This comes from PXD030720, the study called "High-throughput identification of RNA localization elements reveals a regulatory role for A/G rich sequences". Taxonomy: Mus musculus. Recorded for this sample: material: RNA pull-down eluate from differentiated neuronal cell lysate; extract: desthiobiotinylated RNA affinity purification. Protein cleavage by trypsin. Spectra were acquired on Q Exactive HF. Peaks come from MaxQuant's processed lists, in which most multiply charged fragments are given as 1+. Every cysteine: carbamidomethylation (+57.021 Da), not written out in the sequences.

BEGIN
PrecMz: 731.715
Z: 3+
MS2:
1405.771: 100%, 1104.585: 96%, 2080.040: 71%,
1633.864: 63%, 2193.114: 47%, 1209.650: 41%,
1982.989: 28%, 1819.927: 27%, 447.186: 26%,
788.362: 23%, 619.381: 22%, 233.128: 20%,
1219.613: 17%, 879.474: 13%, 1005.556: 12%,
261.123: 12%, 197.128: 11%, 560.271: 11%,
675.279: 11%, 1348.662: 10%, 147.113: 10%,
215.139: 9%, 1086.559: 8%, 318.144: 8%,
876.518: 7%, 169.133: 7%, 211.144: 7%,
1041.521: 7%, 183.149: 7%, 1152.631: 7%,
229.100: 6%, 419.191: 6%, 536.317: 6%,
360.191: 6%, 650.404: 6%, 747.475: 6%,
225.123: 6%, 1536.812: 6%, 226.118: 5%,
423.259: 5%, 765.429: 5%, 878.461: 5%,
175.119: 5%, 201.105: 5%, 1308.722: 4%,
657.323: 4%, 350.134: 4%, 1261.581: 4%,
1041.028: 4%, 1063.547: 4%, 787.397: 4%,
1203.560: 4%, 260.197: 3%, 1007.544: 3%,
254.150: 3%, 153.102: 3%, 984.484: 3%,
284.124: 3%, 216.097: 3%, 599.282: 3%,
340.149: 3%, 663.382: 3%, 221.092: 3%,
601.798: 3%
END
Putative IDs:
1. IPYGEPMPVGFEEKPVYIK: 99%
PTMs: none
Chemical formula: C105H157N21O28S
Bond coverage: 16 of 18
Species: Mus musculus
Neutral mass: 2192.123 Da
Order not shown by the fragments: G4-E5, P15-V16
Peak assignments: 147.11 [y(1)], 169.13 [int(PV-CO)], 183.15 [a(2)], 197.13 [int(PV)], 201.11 [int(PM-CO)], 211.14 [b(2)], 221.09 [int(YG)], 229.10 [int(PM)], 233.13 [int(PY-CO)], 254.15 [int(PVG)], 260.20 [y(2)], 261.12 [int(PY)], 284.12 [int(GEP)], 318.14 [int(PYG)], 350.13 [int(YGE)], 360.19 [int(PVY)], 423.26 [y(3)], 447.19 [int(PYGE)], 560.27 [b(5)], 619.38 [y(5)], 657.32 [b(6)], 675.28 [int(PYGEPM)], 747.48 [y(6)], 788.36 [b(7)], 876.52 [y(7)], 984.48 [b(9)], 1005.56 [y(8)], 1152.63 [y(9)], 1209.65 [y(10)], 1308.72 [y(11)], 1405.77 [y(12)], 1536.81 [y(13)], 1633.86 [y(14)], 1819.93 [y(16)], 1982.99 [y(17)], 2080.04 [y(18)], 2193.11 [precursor]